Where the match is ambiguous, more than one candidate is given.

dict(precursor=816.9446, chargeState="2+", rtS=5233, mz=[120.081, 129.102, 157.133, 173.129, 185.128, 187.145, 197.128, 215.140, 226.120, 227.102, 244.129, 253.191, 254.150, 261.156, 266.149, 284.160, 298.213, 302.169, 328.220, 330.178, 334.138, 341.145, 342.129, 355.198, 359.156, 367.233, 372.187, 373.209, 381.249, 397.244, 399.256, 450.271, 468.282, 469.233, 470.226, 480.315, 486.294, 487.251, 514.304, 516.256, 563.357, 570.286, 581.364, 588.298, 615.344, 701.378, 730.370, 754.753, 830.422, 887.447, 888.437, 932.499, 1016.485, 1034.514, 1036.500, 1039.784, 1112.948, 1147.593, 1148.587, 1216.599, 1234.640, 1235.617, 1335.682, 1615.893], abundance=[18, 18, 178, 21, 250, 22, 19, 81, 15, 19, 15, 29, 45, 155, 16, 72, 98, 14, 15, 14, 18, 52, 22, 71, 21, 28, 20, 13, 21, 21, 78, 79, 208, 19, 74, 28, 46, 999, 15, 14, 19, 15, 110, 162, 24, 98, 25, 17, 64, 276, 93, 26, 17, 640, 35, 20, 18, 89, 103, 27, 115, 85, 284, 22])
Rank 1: ALITSIFGELTPENK
Certainty: 0.99
Formula: C74H121N17O24; Monoisotopic mass: 1631.8770 Da; Mass error: -1.5 ppm; Share of listed intensity explained: 82%; Bond coverage: 11 of 14; Observed mass: 1631.875 Da
Interpreted peaks:
120.081: imm(F)
129.102: y1-H2O
157.133: a2
185.128: b2
187.145: int IT-CO
197.128: int IT-H2O
215.140: int IT
227.102: int PE
244.129: y2-NH3
261.156: y2
284.160: int ITS-H2O
298.213: b3
302.169: int ITS
328.220: int LIT
334.138: int FGE
341.145: int PEN
372.187: y3-H2O
381.249: b4-H2O
399.256: b4
468.282: b5-H2O
469.233: y4-H2O
470.226: y4-NH3
486.294: b5
487.251: y4
570.286: y5-H2O
581.364: b6-H2O
588.298: y5
701.378: y6
830.422: y7
887.447: y8
932.499: b9
1034.514: y9
1147.593: y10
1234.640: y11
1335.682: y12

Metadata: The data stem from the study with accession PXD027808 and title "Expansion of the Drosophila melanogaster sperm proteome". The material is from Drosophila melanogaster. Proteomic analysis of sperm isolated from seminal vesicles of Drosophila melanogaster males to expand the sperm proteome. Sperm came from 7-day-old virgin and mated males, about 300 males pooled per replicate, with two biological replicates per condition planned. Recorded for this sample: strain: w1118; material: sperm from seminal vesicles; time: 7 days old; medium: cornmeal medium. Enzymatic digestion was performed using trypsin. The mass spectrometer was Q Exactive.